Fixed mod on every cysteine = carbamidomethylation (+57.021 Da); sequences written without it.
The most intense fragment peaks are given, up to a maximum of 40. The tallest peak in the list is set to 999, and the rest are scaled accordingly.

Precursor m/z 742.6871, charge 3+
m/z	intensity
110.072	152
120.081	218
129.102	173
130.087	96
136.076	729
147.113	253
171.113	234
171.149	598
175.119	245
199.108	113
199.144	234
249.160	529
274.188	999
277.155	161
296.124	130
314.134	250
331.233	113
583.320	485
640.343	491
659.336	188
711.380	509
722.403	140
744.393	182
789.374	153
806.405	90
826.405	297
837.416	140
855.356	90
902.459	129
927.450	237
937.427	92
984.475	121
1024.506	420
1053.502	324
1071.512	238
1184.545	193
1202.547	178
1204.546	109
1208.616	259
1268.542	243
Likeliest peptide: VVTGLDHDFSMPTDAGPPDVR
How sure: 99%
Chemical formula: C96H148N26O33S | Theoretical neutral mass: 2225.0423 Da | Precursor mass error: -1.3 ppm | Share of listed intensity explained: 65% | Precursor neutral mass: 2225.039 Da
Peak identities: [(274.188, "y2"), (171.149, "a2"), (711.380, "y7"), (640.343, "y6"), (583.320, "y5"), (1024.506, "y10"), (1053.502, "b10-H2O"), (826.405, "y8"), (314.134, "PTD internal"), (175.119, "y1"), (1071.512, "b10"), (927.450, "y9"), (171.113, "GL internal"), (199.144, "b2"), (120.081, "F immonium"), (1184.545, "b11-H2O"), (1202.547, "b11"), (110.072, "H immonium"), (837.416, "b8"), (296.124, "PTD-H2O internal"), (984.475, "b9"), (199.108, "PT internal")]

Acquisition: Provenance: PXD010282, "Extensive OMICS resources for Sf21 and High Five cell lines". Species listed for the study: Spodoptera frugiperda and Trichoplusia ni. Recorded for this sample: strain: Sf21; material: cells; extract: tryptic peptides, high pH reversed-phase prefractionated; method: MaxQuant Andromeda peak list, HCD FTMS. The enzyme used for digestion was trypsin. Fragments with a clear isotope pattern were recalculated as singly charged ions.